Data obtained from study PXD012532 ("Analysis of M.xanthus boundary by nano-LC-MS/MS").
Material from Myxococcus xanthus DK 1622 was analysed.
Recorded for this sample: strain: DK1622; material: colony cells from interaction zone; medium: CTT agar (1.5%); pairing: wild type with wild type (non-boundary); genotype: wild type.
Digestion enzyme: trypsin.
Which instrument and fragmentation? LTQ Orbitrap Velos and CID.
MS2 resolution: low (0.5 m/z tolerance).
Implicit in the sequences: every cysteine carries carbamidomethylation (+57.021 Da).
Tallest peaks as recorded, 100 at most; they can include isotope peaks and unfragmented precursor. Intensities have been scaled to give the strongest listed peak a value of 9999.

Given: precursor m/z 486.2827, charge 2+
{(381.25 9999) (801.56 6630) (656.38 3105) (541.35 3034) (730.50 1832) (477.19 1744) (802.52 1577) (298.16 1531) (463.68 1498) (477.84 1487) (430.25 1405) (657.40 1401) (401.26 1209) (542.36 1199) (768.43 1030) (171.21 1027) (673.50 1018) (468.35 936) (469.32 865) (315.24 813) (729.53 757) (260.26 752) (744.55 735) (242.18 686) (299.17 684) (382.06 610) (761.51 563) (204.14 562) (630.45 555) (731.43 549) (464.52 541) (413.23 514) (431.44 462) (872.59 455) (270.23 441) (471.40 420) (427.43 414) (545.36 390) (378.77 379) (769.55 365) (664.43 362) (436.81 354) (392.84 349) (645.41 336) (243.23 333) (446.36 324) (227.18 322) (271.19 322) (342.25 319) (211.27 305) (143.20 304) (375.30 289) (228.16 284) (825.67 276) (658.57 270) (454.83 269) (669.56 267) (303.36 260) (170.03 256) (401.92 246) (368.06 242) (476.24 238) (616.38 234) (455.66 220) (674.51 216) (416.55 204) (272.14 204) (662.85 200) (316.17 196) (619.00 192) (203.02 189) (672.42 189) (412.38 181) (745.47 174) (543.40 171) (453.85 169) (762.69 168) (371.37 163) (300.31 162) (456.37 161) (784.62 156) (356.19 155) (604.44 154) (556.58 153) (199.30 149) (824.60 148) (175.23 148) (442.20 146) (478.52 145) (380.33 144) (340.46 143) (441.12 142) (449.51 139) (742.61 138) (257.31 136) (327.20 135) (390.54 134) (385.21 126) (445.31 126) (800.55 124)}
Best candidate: VAAGGAELVGK - confident
Calculated monoisotopic mass: 970.5447 Da | Error: +6.3 ppm | Share of listed intensity explained: 31% | Backbone bonds with an ion: 9 of 10 | From protein: glutathione transferase (MXAN_1427, Q1DCD9) | Position in protein: 175-185 | Precursor neutral mass: 970.551 Da | Termini: one end was not made by the enzyme | Residues the ladder does not order: E7-L8
Fragment ions: 204.14 is y2, 303.36 is y3, 545.36 is y5, 616.38 is y6, 673.50 is y7, 730.50 is y8, 801.56 is y9, 401.26 is y9(2+), 872.59 is y10, 171.21 is b2, 242.18 is b3, 427.43 is b6, 669.56 is b8, 768.43 is b9, 825.67 is b10, 143.20 is a2, 477.19 is precursor-H2O(2+), 674.51 is y7 13C, 731.43 is y8 13C, 769.55 is b9 13C, 802.52 is y9 13C